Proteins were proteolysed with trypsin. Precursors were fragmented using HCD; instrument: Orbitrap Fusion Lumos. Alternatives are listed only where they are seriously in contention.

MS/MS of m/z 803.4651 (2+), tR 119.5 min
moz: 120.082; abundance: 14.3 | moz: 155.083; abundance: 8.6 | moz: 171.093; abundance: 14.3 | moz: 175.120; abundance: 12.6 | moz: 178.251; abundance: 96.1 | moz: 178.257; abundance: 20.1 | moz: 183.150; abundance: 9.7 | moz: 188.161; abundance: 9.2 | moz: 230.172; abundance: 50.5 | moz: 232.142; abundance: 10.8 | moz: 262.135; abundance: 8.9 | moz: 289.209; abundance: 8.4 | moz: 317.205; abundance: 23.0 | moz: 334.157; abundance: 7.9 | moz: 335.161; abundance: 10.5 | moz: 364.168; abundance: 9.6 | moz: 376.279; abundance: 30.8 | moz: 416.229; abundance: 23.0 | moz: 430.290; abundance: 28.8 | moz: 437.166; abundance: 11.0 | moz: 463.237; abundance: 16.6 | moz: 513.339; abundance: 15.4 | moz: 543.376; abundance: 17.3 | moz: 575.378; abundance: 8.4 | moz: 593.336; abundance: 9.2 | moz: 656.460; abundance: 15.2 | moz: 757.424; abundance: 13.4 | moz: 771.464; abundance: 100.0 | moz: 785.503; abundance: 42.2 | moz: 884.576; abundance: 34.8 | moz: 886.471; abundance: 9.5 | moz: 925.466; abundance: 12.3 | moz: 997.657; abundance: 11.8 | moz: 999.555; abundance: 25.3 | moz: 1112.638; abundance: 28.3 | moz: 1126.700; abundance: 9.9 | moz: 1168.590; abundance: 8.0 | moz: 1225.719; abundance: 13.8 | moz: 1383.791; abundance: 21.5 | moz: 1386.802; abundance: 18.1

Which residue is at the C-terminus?
Arginine, i.e. R.

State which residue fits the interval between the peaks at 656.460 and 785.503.
That is a gap of 129.043, so it matches glutamate (E) (residue mass 129.043).

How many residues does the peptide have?
12 residues long.

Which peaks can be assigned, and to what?
175.120 y1 +R, 317.205 b1 +(tmt)-S, 430.290 b2 +I, 543.376 b3 +L, 656.460 b4 +L, 785.503 b5 +E, 884.576 b6 +V, 997.657 b7 +L, 1126.700 b8 +E, 416.229 y4-CH4SO, 757.424 y7-CH4SO, 886.471 y8-CH4SO, 999.555 y9-CH4SO, 1112.638 y10-CH4SO, 1225.719 y11-CH4SO, 289.209 a1, 771.464 prec-CH4SO 2+, 230.172 cleaved tag

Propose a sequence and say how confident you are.
  (tmt)-SILLEVLEGTM(ox)R (prob. 0.99)